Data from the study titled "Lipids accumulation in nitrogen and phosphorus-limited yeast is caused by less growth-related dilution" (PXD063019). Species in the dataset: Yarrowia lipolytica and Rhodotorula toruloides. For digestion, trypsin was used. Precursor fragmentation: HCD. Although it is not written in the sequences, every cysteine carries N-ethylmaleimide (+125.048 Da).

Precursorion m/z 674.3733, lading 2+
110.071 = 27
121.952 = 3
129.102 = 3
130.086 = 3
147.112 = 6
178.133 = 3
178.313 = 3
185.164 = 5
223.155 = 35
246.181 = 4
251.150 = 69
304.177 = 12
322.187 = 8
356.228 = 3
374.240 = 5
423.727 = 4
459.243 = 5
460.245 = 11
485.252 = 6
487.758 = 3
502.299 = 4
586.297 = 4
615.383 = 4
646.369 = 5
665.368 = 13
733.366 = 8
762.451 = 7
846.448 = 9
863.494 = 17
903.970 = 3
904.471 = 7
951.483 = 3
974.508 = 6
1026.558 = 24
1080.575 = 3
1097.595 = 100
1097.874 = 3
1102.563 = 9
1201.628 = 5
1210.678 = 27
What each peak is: 147.112 is y1 | 246.181 is y2 | 374.240 is y3 | 502.299 is y4 | 615.383 is y5 | 762.451 is y6 | 863.494 is y7 | 1026.558 is y8 | 1097.595 is y9 | 1210.678 is y10 | 251.150 is b2 | 322.187 is b3 | 485.252 is b4 | 586.297 is b5 | 733.366 is b6 | 846.448 is b7 | 423.727 is b7++ | 974.508 is b8 | 487.758 is b8++ | 1102.563 is b9 | 1201.628 is b10 | 129.102 is y1-H2O | 130.086 is y1-NH3 | 356.228 is y3-H2O | 1080.575 is y9-NH3 | 304.177 is b3-H2O | 223.155 is a2 | 665.368 is p-H2O++ | 110.071 is immonium H
ID: HLAYTFLQQVK [99%]
PTMs: none | Precursor error: -1.9 ppm | Protein: Exportin-T (FGENESH: predicted gene_15.149, A0A0K3CQM6) | Location: 28-38 | Organism: Rhodotorula toruloides | Neutral mass: 1346.732 Da